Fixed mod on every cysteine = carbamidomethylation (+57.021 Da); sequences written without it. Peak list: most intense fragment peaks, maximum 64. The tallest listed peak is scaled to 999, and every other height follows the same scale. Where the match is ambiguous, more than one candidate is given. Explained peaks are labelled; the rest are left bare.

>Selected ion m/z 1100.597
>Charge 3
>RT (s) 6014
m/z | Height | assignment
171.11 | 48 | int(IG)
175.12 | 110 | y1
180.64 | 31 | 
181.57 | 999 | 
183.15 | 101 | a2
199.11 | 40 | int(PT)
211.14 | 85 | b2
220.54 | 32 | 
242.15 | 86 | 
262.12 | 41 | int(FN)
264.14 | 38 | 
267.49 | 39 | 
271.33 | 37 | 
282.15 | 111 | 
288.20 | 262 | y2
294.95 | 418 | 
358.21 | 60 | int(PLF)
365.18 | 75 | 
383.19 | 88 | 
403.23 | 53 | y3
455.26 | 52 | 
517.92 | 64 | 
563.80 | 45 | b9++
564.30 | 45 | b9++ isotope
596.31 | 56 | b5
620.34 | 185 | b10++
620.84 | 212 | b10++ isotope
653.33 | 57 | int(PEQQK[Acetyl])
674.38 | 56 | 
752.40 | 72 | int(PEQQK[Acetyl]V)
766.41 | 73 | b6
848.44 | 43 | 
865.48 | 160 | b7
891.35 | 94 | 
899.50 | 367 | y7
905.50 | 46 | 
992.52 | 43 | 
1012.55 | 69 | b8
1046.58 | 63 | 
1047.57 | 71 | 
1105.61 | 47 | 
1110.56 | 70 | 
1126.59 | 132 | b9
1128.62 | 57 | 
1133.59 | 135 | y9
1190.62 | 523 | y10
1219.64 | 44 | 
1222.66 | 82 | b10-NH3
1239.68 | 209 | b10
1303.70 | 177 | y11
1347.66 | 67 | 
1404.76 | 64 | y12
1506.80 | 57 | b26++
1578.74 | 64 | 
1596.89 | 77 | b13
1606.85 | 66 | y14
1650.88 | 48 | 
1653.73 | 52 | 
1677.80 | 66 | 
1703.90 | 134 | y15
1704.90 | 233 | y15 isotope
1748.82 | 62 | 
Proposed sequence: LPEQQK[Acetyl]VFNLPLFPTTTIGSFPQTK[Acetyl]DIR
Estimated probability: 85%
Alternative assignments: another sequence or form (prob. 15%)
PTMs: acetylation on K6 and acetylation on K25 | Molecular formula: C153H239N37O44 | Theoretical neutral mass: 3298.7602 Da | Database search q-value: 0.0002 | Source protein: 5-methyltetrahydropteroyltriglutamate--homocysteine methyltransferase (MET6, P05694) | Residues: 427-454 | Observed mass: 3298.769 Da | Residues the ladder does not order: L1-P2, E3-Q5, P11-F13, S20-F21, P22-K25

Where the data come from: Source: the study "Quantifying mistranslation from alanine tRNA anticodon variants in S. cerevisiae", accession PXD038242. The sample was taken from Saccharomyces cerevisiae. Conditions of this sample: material: cells; medium: medium lacking leucine and uracil. Peptides were generated by digestion with trypsin. Fragmentation was carried out by HCD, with Orbitrap Eclipse as the instrument.